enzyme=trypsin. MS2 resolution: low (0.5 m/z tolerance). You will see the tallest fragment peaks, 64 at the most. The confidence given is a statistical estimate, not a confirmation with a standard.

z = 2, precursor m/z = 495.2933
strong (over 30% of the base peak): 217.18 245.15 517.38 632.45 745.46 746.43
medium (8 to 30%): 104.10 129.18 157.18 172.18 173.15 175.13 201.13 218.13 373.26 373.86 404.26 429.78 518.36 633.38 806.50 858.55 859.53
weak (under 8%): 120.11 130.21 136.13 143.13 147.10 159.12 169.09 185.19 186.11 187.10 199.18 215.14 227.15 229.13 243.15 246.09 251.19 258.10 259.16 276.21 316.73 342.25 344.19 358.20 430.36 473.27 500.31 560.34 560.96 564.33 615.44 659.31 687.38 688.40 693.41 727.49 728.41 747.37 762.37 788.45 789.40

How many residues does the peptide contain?
8 residues long.

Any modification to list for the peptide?
No, none to report.

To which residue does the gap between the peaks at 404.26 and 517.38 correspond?
The gap comes to 113.12. The residue that fits is leucine or isoleucine (L/I), residue mass 113.08.

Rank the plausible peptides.
MLLDIKTR
Conf.: 0.99

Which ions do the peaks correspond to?
y1-H2O (157.18) | y1 (175.13) | a2 (217.18) | b2-H2O (227.15) | b2 (245.15) | y2-H2O (258.10) | y2 (276.21) | y5++ (316.73) | b3 (358.20) | y6++ (373.26) | y3 (404.26) | y7++ (429.78) | b4 (473.27) | y4-NH3 (500.31) | y4 (517.38) | y4 13C (518.36) | y5-NH3 (615.44) | y5 (632.45) | y5 13C (633.38) | y6-H2O (727.49) | y6-NH3 (728.41) | y6 (745.46) | y6 13C (746.43) | y7 (858.55) | y7 13C (859.53)

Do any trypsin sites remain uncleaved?
Missed after K6; count 1.

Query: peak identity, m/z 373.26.
The peak at m/z 373.26 is the ion y6++, which here means the last 6 residues (LDIKTR), charge 2+.

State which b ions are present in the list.
b2, b3 and b4.